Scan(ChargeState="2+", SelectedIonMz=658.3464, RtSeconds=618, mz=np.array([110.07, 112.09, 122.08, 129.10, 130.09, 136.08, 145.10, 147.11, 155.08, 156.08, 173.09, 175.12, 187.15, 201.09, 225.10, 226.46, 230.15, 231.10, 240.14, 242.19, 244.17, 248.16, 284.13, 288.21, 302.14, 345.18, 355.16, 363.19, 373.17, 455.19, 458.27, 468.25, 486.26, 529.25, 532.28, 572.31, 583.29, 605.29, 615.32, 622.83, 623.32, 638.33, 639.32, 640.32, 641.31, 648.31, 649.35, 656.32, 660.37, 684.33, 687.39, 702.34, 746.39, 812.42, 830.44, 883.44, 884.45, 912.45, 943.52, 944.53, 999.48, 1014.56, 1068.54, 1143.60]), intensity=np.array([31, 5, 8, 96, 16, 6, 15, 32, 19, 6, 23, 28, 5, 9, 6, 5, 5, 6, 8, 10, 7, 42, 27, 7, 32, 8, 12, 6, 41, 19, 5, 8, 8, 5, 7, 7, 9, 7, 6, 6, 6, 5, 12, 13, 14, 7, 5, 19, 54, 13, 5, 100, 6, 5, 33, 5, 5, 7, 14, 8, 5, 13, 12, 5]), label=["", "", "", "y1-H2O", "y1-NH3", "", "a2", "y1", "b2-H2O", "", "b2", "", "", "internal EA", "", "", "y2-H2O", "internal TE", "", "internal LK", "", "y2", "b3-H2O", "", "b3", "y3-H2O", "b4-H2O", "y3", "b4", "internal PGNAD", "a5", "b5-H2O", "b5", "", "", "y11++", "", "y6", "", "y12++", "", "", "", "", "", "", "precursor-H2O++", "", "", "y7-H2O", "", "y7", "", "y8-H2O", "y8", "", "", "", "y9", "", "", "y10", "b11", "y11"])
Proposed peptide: ATEALKPGNADTK (prob. 99%)
PTMs: none
Formula: C55H94N16O21
Explained intensity: 67%
Bond coverage: 10 of 12
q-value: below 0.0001
Measured neutral mass: 1314.678 Da

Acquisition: Proteins were proteolysed with trypsin. Fragmentation | HCD.